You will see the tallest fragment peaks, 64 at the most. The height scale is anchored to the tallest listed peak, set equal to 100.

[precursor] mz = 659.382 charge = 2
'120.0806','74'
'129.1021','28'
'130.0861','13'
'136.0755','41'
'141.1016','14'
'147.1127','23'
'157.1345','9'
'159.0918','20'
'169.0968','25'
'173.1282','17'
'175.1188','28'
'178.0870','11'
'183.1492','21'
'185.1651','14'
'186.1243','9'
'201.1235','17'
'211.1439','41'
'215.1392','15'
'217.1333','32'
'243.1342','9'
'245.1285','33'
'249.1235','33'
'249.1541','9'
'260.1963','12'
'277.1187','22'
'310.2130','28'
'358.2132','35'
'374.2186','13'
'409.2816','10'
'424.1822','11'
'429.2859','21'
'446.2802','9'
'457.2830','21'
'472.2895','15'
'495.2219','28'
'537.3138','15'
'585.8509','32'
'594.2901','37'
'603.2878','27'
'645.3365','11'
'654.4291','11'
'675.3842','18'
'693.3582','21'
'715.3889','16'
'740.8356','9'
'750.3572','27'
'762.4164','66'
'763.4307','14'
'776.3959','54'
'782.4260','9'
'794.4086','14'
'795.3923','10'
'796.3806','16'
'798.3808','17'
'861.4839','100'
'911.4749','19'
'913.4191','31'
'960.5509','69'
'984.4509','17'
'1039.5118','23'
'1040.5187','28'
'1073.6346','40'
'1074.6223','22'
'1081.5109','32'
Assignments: 147.1127: y1 | 260.1963: y2 | 446.2802: y3 | 675.3842: y6 | 762.4164: y7 | 861.4839: y8 | 960.5509: y9 | 1073.6346: y10 | 585.8509: y11++ | 245.1285: b2 | 358.2132: b3 | 457.2830: b4 | 129.1021: y1-H2O | 130.0861: y1-NH3 | 217.1333: a2 | 429.2859: a4 | 183.1492: internal PL-CO | 211.1439: internal PL | 310.2130: internal PLV | 409.2816: internal PLVV | 120.0806: imm. F | 159.0918: imm. W | 763.4307: y7 isotope | 1074.6223: y10 isotope
Possible peptides:
1. FPLVVSGTAWIK, near certain, 99%
Modified residues: none; Elemental formula: C65H100N14O15; Theoretical neutral mass: 1316.7493 Da; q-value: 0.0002; Source protein: Fc receptor-like protein 6 (Fcrl6, A1YIY0); Protein positions: 199-210; Organism: Mus musculus; Residues the ladder does not order: G7-A9

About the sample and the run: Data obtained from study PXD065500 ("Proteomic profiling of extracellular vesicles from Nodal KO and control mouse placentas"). Organism of origin: Mus musculus. Recorded for this sample: material: placental extracellular vesicles; time: embryonic day 10.5; extract: size exclusion chromatography EVs, gel band. The protein sample was treated with trypsin for digestion. Analysis was carried out on Orbitrap Fusion.